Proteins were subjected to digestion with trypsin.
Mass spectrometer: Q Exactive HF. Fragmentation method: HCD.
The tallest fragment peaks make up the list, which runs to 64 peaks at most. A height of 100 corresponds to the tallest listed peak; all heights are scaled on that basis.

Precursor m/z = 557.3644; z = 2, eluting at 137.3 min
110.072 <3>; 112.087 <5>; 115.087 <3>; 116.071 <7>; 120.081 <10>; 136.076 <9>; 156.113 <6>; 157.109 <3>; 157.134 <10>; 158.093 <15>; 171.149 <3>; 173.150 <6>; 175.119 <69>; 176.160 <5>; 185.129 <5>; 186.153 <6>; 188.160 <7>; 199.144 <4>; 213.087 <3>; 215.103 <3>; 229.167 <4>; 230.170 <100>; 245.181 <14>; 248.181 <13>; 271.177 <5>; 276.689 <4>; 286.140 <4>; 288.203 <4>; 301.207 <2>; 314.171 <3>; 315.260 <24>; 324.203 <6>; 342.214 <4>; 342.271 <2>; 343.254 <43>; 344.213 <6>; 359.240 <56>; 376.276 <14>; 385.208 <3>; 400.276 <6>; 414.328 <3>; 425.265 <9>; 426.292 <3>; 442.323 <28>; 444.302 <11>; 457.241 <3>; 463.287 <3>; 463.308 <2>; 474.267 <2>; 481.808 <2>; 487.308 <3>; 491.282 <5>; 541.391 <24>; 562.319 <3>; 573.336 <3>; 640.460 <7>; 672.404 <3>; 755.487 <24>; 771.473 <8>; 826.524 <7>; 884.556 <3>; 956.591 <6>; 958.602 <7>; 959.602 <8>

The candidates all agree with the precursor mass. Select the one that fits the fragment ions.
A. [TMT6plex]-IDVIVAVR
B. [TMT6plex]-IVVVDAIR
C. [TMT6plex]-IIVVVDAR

Answer B: [TMT6plex]-IVVVDAIR.

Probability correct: 0.99
What each peak is: 175.119 = y(1) | 288.203 = y(2) | 359.240 = y(3) | 474.267 = y(4) | 573.336 = y(5) | 672.404 = y(6) | 771.473 = y(7) | 343.254 = b(1) | 442.323 = b(2) | 541.391 = b(3) | 640.460 = b(4) | 755.487 = b(5) | 826.524 = b(6) | 157.109 = y(1)-H2O | 158.093 = y(1)-NH3 | 271.177 = y(2)-NH3 | 342.214 = y(3)-NH3 | 457.241 = y(4)-NH3 | 315.260 = a(1) | 414.328 = a(2) | 157.134 = int. AI-CO | 171.149 = int. VV-CO | 185.129 = int. AI | 199.144 = int. VV | 215.103 = int. VD | 286.140 = int. VDA | 314.171 = int. VVD | 385.208 = int. VVDA | 112.087 = immonium R-NH3 | 230.170 = intact tag